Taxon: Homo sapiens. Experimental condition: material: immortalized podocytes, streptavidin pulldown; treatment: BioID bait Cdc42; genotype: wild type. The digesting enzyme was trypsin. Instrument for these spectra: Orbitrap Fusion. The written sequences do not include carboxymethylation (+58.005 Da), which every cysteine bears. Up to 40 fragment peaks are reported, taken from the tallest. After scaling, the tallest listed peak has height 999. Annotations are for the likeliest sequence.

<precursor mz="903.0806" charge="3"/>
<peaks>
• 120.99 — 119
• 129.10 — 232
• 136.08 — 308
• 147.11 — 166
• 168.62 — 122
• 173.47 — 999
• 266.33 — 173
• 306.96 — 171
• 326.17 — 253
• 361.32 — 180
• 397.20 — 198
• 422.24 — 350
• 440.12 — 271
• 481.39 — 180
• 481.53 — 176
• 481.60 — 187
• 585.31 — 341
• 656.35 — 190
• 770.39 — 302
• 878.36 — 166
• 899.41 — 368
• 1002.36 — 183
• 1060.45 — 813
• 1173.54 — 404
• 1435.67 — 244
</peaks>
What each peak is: 1060.45 (y(8)) | 1173.54 (y(9)) | 899.41 (y(7)) | 422.24 (y(3)) | 585.31 (y(4)) | 136.08 (Y immonium) | 770.39 (y(6)) | 440.12 (internal CYD) | 326.17 (internal PLD) | 1435.67 (b(12)) | 129.10 (y(1)-H2O) | 656.35 (y(5)) | 147.11 (y(1))
Sequences that fit:
1. DKLSNPLDICYDVLCENAYFQK [90%]
Calculated mass: 2706.2193 Da
Precursor error: +0.2 ppm
Matched intensity: 60%
Backbone bonds with an ion: 9 of 21
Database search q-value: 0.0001
From protein: WD repeat-containing protein 11 (WDR11, Q9BZH6)
Organism: Homo sapiens
Observed mass: 2706.220 Da
Order taken from the database: D1-D12, F20-Q21